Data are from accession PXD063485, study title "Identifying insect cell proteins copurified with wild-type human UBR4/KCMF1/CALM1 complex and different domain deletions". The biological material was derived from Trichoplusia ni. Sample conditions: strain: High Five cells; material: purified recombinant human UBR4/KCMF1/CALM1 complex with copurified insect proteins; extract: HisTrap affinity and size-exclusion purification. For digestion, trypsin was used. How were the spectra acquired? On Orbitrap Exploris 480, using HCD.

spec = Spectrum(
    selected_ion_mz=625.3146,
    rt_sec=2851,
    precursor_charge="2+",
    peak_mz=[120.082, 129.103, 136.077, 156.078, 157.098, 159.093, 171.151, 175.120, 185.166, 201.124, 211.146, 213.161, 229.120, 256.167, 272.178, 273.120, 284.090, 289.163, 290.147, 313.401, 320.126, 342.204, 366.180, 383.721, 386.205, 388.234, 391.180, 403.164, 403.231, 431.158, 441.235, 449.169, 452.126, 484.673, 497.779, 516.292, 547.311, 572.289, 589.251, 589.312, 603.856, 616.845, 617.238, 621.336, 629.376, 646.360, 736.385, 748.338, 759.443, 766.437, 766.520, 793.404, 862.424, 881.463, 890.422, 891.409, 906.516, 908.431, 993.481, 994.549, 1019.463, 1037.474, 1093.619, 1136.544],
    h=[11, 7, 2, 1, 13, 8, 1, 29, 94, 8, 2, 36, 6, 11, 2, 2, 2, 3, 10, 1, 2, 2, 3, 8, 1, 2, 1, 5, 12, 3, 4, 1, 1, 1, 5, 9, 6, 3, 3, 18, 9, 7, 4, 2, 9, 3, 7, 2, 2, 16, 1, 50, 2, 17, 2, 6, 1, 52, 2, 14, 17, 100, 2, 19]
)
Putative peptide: IVEN[Deamidated]GFWIDR, near certain
Modified residues: deamidation on N4 | Monoisotopic mass: 1248.6139 Da | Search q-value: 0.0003 | Observed mass: 1248.615 Da | Order taken from the database: none
Ions assigned: 175.120 y1 | 290.147 y2 | 403.231 y3 | 589.312 y4 | 736.385 y5 | 793.404 y6 | 908.431 y7 | 1037.474 y8 | 1136.544 y9 | 213.161 b2 | 342.204 b3 | 273.120 y2-NH3 | 386.205 y3-NH3 | 572.289 y4-NH3 | 890.422 y7-H2O | 891.409 y7-NH3 | 1019.463 y8-H2O | 185.166 a2 | 201.124 int VE-CO | 229.120 int VE | 320.126 int N[Deamidated]GF | 391.180 int GFW | 449.169 int EN[Deamidated]GF | 120.082 F immonium | 159.093 W immonium